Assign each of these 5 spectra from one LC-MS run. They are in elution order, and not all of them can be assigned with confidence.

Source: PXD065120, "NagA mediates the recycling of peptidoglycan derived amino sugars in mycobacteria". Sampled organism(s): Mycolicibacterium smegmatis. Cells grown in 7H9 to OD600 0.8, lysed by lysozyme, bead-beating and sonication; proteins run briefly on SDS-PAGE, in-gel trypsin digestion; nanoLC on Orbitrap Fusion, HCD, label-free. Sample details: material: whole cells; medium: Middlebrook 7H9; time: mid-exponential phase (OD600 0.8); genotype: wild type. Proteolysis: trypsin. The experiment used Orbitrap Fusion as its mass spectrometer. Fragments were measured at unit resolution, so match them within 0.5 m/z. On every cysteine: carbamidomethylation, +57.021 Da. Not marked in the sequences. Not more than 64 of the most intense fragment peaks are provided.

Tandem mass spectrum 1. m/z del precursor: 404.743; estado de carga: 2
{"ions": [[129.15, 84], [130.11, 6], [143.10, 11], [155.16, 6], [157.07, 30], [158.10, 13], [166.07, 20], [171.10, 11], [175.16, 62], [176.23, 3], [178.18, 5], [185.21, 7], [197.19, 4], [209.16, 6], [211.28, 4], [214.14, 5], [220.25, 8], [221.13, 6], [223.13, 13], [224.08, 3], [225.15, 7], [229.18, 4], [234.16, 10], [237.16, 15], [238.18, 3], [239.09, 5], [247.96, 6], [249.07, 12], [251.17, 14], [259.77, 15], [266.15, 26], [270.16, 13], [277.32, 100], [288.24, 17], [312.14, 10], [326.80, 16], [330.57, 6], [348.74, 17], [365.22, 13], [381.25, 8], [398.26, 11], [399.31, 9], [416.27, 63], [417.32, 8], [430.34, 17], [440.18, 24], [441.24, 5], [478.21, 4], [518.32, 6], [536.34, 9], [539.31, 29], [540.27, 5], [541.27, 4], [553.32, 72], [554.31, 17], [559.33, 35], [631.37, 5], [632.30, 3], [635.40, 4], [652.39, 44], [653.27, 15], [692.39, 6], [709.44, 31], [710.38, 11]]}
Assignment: VGLVQHR
Confidence in the match: strong
Molecular formula: C35H61N13O9; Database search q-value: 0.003; From protein: Hydrolase, carbon-nitrogen family protein (MSMEG_0443, A0QPL8)
Ions assigned: 175.16 y1, 312.14 y2, 440.18 y3, 539.31 y4, 652.39 y5, 326.80 y5^2, 709.44 y6, 157.07 b2, 270.16 b3, 635.40 y5-NH3, 692.39 y6-NH3, 129.15 a2, 441.24 y3 13C, 540.27 y4 13C, 653.27 y5 13C, 710.38 y6 13C

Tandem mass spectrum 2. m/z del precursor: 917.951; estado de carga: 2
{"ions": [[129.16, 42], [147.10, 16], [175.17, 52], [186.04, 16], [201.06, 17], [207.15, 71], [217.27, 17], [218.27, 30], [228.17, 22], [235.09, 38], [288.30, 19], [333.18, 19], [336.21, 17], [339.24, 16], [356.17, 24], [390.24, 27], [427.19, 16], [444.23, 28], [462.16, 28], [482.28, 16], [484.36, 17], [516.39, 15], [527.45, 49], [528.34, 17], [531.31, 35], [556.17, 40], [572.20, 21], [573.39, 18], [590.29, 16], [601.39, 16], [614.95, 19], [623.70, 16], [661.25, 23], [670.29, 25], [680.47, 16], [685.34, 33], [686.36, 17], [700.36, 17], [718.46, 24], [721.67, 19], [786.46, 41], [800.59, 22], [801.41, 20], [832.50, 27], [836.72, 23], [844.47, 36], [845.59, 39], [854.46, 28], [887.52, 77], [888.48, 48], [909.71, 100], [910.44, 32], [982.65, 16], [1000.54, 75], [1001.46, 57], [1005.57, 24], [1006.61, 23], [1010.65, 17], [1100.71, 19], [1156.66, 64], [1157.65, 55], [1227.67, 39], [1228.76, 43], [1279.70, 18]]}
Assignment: M[Oxidation]LERMDPVLSGWTGAR
Confidence in the match: very weak
Ions assigned: 175.17 y1, 590.29 y5, 844.47 y15^2, 390.24 b3, 228.17 y2-H2O, 572.20 y5-H2O, 1227.67 b11-H2O

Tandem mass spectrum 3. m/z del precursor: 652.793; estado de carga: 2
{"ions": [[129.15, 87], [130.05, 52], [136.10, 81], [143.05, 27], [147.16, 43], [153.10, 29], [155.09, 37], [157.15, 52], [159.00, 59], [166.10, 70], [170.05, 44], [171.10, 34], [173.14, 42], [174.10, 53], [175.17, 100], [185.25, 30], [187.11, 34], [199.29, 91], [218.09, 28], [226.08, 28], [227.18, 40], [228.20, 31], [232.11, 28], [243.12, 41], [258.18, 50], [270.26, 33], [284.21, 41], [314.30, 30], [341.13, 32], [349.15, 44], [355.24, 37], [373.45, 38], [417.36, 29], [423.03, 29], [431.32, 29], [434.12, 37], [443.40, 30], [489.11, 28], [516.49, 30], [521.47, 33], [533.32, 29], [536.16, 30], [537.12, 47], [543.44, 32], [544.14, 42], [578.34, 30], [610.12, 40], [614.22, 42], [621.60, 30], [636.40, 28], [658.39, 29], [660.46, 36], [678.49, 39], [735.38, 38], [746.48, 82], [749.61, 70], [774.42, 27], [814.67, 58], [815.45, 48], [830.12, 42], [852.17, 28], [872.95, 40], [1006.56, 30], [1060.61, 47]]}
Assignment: M[Oxidation]PAADDDGVELR
Confidence in the match: weak
Ions assigned: 175.17 y1, 417.36 y3, 516.49 y4, 1060.61 y10, 157.15 y1-H2O, 270.26 y2-H2O, 227.18 b2-H2O

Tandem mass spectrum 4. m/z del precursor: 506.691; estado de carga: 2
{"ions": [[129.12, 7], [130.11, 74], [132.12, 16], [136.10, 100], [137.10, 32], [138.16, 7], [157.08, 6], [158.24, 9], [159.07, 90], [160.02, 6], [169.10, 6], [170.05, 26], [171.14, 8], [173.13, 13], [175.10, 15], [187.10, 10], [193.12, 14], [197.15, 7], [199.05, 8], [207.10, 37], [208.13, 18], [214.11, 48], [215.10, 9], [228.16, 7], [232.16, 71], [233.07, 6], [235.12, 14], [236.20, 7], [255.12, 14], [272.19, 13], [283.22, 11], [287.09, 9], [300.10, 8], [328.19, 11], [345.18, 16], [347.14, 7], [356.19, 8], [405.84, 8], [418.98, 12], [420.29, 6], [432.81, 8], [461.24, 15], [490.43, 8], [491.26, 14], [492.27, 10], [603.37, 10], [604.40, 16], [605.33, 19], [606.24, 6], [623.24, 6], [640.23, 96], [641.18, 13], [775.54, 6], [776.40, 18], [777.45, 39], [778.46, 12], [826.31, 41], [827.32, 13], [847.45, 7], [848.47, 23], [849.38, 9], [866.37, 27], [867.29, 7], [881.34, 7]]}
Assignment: unidentified

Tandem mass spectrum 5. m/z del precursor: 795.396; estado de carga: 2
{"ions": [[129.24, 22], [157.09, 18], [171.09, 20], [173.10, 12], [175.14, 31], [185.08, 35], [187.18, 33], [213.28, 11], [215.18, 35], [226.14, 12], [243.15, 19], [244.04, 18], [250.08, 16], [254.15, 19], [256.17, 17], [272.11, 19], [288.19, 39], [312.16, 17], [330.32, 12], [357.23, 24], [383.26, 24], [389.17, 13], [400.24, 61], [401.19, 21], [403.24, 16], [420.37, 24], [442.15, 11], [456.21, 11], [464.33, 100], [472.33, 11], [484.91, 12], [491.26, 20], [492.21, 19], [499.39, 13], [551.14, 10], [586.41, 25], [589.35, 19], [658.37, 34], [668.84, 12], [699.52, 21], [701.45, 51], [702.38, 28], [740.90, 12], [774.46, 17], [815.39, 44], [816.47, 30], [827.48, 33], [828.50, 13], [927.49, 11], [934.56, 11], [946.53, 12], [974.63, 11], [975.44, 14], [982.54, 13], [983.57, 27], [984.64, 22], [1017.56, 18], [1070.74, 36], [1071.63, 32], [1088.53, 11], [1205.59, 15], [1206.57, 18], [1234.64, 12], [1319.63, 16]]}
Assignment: VATLSTAMPEGEDLR
Confidence in the match: very strong
Molecular formula: C66H112N18O25S; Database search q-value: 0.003; From protein: Precorrin-4 C11-methyltransferase (cobM, A0QZ30)
Ions assigned: 175.14 y1, 288.19 y2, 403.24 y3, 589.35 y5, 815.39 y7, 946.53 y8, 1017.56 y9, 1205.59 y11, 171.09 b2, 272.11 b3, 472.33 b5, 157.09 y1-H2O, 254.15 b3-H2O, 983.57 b10-H2O, 357.23 a4, 816.47 y7 13C